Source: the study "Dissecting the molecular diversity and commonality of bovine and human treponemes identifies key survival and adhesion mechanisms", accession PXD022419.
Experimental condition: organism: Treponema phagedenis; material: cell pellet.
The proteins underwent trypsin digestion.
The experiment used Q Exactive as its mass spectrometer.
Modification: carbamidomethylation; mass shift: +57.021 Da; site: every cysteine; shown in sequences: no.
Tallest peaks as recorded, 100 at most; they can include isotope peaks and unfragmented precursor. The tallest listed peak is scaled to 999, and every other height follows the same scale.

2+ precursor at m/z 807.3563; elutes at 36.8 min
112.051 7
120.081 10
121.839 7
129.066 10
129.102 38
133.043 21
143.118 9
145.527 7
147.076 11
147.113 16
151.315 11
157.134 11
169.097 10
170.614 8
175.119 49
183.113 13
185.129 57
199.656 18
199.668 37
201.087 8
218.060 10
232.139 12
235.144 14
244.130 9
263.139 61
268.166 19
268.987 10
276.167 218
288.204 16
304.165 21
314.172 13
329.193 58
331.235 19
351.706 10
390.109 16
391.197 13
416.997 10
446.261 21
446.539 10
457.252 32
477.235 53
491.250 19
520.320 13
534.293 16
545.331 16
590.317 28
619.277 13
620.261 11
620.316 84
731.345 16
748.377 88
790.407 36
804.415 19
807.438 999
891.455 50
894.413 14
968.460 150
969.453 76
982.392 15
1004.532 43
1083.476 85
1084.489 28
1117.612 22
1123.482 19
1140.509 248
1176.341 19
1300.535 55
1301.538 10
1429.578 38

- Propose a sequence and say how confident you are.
  IAECGN[Deamidated]GYQYQGPR - 99%

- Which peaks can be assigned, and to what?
  133.043 is imm(C(cam)), 157.134 is a2, 175.119 is y1, 185.129 is b2, 201.087 is internal AE, 218.060 is internal CG, 314.172 is b3, 329.193 is y3, 390.109 is internal CGN[Deamidated]G, 457.252 is y4, 620.316 is y5, 731.345 is y6-NH3, 748.377 is y6, 894.413 is y7-NH3, 968.460 is y8, 1083.476 is y9, 1084.489 is y9 13C, 1123.482 is y10-NH3, 1140.509 is y10, 1300.535 is y11, 1301.538 is y11 13C, 1429.578 is y12

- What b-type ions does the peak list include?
  b2 and b3.

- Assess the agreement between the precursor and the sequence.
  Theory gives m/z 807.3543; the error is then +2.5 ppm.

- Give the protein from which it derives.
  DUF4325 domain-containing protein (TPHV1_50095, A0A0B7H0Q7, Treponema phagedenis), residues 12 to 25.

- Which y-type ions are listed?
  y1, y3, y4, y5, y6, y8, y9, y10, y11 and y12.